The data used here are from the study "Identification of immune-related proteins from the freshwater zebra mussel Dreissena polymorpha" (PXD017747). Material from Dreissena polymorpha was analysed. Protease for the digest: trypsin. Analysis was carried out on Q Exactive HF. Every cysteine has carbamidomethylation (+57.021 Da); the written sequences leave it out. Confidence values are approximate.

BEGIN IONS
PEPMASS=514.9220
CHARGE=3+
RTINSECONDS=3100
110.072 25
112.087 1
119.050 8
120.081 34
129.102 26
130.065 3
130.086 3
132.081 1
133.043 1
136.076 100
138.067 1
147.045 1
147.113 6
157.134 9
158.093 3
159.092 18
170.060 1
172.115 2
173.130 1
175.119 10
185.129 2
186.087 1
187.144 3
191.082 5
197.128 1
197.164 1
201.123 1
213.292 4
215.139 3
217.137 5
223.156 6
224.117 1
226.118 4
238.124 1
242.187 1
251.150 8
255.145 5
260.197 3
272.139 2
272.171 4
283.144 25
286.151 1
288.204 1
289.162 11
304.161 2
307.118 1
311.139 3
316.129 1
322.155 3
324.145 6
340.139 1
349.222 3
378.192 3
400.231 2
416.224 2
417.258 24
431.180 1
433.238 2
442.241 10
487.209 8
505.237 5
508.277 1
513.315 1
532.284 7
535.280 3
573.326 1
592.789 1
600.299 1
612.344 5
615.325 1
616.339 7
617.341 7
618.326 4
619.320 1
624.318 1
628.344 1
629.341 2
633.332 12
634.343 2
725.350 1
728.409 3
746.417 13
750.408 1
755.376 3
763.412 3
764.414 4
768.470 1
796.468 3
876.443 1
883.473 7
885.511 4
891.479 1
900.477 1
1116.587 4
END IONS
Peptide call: YFYWHLTN[Deamidated]NRK
P(correct): 99%
Modifications: deamidation on N8
Monoisotopic mass: 1541.7415 Da
Bond coverage: 8 of 10
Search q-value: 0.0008
Order taken from the database: Y1-F2, N9-R10
What each peak is: immonium H = 110.072; immonium R-NH3 = 112.087; immonium F = 120.081; y1-H2O = 129.102; y1-NH3 = 130.086; immonium Y = 136.076; y1 = 147.113; immonium W = 159.092; int(LT-CO) = 187.144; int(LT-H2O) = 197.128; int(LT) = 215.139; int(HL-CO) = 223.156; int(HL) = 251.150; a2 = 283.144; b2 = 311.139; int(WH) = 324.145; y3-NH3 = 400.231; y3 = 417.258; y7-H2O^2 = 433.238; y7^2 = 442.241; int(YWH) = 487.209; y4 = 532.284; y8^2 = 535.280; y5-H2O = 615.325; y5 = 633.332; y6-H2O = 728.409; y6 = 746.417; y7 = 883.473